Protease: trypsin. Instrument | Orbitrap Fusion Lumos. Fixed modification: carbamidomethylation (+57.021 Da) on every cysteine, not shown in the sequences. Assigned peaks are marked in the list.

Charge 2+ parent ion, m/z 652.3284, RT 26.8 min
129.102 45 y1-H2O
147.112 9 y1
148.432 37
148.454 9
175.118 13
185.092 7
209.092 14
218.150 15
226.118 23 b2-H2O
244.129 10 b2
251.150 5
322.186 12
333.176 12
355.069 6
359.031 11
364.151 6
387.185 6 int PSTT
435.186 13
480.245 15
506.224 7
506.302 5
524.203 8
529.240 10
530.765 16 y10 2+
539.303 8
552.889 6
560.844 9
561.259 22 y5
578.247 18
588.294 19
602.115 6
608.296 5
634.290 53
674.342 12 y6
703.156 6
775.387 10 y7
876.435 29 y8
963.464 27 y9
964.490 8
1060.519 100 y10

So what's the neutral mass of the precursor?
In daltons, 1302.642, from (m/z − 1.00728) × 2.

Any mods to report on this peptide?
Negative.

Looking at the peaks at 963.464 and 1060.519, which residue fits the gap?
The gap is 97.055, which matches proline (P), residue mass 97.053.

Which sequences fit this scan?
DKPSTTLGNQDK
Probability: 0.99
Not ruled out: -